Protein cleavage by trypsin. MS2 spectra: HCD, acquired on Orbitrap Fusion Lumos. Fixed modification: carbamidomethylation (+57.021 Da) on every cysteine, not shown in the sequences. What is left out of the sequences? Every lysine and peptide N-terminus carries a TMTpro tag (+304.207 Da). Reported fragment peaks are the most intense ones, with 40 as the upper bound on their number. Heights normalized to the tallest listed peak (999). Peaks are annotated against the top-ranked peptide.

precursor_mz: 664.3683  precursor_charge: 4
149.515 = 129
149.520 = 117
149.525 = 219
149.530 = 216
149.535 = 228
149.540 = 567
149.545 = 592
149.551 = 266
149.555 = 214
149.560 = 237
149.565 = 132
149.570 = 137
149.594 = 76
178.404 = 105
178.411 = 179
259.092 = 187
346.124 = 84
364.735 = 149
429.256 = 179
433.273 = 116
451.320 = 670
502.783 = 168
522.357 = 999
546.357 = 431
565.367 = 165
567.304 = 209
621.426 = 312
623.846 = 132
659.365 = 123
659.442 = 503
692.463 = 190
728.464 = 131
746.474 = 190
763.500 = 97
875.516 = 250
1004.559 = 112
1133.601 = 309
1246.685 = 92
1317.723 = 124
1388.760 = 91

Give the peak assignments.
451.320: y1 +K
522.357: y2 +A
621.426: y3 +V
692.463: y4 +A
763.500: y5 +A
433.273: b2 +GA
546.357: b3 +I
659.442: b4 +L
746.474: b5 +S
875.516: b6 +E
1004.559: b7 +E
1133.601: b8 +E
1246.685: b9 +L
1317.723: b10 +A
1388.760: b11 +A
728.464: b5-H2O
259.092: int EE
346.124: int SEE

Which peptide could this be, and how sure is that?
GAILSEEELAAM(+15.99)SPTAAAVAK
Confidence: secure

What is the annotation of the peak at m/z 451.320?
The ion at m/z 451.320 is y1, corresponding to the last residue (K), charge 1+.

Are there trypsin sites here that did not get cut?
No site was missed.

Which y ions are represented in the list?
y1, y2, y3, y4 and y5.

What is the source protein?
Nucleoprotein TPR (TPR, P12270), residues 367 to 387.